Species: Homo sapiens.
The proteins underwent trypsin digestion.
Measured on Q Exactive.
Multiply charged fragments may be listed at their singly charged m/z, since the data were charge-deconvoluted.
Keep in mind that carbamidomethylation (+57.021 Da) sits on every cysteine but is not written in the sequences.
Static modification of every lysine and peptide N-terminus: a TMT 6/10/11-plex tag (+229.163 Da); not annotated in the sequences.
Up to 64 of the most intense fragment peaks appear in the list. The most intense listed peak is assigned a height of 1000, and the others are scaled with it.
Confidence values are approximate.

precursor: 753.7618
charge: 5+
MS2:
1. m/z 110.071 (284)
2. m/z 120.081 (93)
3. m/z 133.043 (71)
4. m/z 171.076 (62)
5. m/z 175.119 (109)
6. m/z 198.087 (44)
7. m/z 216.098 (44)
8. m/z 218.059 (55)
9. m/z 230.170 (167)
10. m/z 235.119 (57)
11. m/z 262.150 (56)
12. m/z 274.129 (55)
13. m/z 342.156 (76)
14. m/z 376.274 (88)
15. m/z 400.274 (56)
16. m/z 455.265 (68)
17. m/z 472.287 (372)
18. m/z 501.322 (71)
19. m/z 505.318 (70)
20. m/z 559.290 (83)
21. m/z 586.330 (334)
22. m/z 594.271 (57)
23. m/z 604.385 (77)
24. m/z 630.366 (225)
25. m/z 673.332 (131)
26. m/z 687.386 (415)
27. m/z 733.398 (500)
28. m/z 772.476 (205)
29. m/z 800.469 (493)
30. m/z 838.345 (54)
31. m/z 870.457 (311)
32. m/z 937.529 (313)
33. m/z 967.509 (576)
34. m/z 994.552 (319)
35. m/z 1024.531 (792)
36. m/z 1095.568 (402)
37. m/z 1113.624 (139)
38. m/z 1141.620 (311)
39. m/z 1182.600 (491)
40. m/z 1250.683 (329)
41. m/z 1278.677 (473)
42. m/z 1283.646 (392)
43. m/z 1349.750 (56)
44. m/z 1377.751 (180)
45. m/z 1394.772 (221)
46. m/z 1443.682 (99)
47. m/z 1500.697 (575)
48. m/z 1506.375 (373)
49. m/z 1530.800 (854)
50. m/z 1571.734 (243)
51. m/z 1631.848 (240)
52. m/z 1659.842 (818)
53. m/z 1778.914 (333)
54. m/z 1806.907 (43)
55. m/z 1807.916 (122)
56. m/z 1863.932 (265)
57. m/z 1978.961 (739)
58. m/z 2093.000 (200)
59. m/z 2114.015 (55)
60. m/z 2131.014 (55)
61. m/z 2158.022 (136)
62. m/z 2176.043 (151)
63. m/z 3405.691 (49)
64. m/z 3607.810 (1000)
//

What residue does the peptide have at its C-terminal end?
Arginine (R).

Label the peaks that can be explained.
y1 +R = 175.119, y2 +S = 262.150, y4 +PL = 472.287, y5 +N = 586.330, y6 +F = 733.398, y7 +H = 870.457, y8 +P = 967.509, y9 +G = 1024.531, y10 +A = 1095.568, y11 +S = 1182.600, y12 +T = 1283.646, y13 +C = 1443.682, y14 +G = 1500.697, y15 +A = 1571.734, b2 +GL = 400.274, b3 +T = 501.322, b4 +E = 630.366, b5 +G = 687.386, b6 +L = 800.469, b7 +H = 937.529, b8 +G = 994.552, b9 +F = 1141.620, b10 +H = 1278.677, b11 +V = 1377.751, b12 +H(ox) = 1530.800, b13 +E = 1659.842, b14 +F = 1806.907, b15 +G = 1863.932, b16 +D = 1978.961, b17 +N = 2093.000, y4-NH3 = 455.265, b18-H2O = 2176.043, a6 = 772.476, a9 = 1113.624, a10 = 1250.683, a11 = 1349.750, a13 = 1631.848, a14 = 1778.914, int. NT-H2O = 198.087, int. NT = 216.098, int. GC = 218.059, int. PH = 235.119, int. HGF = 342.156, imm. H = 110.071, imm. F = 120.081, imm. C(cam) = 133.043, cleaved tag = 230.170

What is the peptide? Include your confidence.
* GLTEGLHGFHVH(ox)EFGDNTAGCTSAGPHFNPLSR (confidence 90%)

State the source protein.
Superoxide dismutase [Cu-Zn] (SOD1, P00441), residues 38 to 70.

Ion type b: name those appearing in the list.
b2, b3, b4, b5, b6, b7, b8, b9, b10, b11, b12, b13, b14, b15, b16 and b17.